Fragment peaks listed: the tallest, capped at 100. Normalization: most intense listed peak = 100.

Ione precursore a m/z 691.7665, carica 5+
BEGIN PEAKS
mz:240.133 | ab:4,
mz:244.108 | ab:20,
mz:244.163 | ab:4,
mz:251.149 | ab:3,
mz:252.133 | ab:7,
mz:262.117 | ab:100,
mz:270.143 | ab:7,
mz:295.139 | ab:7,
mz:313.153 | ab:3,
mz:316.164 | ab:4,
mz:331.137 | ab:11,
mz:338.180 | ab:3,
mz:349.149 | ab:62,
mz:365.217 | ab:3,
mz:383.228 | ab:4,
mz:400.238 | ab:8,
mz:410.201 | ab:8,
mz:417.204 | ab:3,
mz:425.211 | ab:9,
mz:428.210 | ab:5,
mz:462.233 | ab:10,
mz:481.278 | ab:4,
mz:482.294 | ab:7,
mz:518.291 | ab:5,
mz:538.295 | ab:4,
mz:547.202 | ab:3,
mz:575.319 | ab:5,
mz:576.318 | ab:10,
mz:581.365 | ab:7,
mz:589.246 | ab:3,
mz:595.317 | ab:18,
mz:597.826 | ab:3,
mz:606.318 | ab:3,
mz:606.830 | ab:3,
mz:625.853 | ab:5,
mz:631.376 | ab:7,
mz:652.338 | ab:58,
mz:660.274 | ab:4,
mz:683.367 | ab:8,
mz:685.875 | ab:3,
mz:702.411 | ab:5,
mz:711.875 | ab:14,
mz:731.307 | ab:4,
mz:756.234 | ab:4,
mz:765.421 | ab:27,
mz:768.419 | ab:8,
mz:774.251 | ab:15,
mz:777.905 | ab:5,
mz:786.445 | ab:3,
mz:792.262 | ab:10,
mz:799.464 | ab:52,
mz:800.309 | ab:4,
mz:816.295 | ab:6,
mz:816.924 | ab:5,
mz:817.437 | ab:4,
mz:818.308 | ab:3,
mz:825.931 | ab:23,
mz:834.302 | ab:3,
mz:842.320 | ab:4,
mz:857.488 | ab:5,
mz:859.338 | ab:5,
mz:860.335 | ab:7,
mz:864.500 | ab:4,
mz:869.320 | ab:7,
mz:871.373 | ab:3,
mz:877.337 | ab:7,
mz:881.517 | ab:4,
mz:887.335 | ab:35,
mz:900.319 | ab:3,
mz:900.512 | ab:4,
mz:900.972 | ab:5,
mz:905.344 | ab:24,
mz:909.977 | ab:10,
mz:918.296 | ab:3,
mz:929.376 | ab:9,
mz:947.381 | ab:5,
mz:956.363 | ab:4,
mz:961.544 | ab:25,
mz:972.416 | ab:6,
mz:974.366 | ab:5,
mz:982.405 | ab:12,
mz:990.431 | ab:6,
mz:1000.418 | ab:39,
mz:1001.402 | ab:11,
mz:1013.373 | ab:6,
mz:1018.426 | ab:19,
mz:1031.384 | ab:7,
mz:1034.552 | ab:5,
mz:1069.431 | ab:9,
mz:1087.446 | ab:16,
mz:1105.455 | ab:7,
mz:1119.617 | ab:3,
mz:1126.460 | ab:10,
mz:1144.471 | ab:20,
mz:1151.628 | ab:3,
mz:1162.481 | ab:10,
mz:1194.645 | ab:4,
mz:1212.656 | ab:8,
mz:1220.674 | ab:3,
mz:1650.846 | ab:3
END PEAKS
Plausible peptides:
* KRPIH(cam)LSFDVDGLDPAFTPATGTPVLGGLSYR, very low, 30%
* (cam)-KRPIHLSFDVDGLDPAFTPATGTPVLGGLSYR, very low, 15%
* anything else, low, 55%
The peaks do not settle the modification site.
Measured neutral mass: 3453.796 Da
Ion assignments for the first candidate:
252.13 int. TPA-H2O
270.14 int. TPA
316.16 int. PAF
338.18 y2
425.21 y3
428.21 int. PATGT
481.28 y9^2+
538.30 y4
576.32 b9^2+
595.32 y5
625.85 b10^2+
652.34 y6
683.37 b11^2+
685.88 y14-H2O^2+
711.88 b12^2+
765.42 y7
768.42 b13^2+
816.92 b14-H2O^2+
825.93 b14^2+
864.50 y8
900.97 b16-H2O^2+
909.98 b16^2+
961.54 y9
1119.62 y11
1151.63 b9
1220.67 y12
1650.85 b14

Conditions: Sample conditions: genotype: wild type. The proteins had been digested by trypsin. Fragmentation technique: HCD.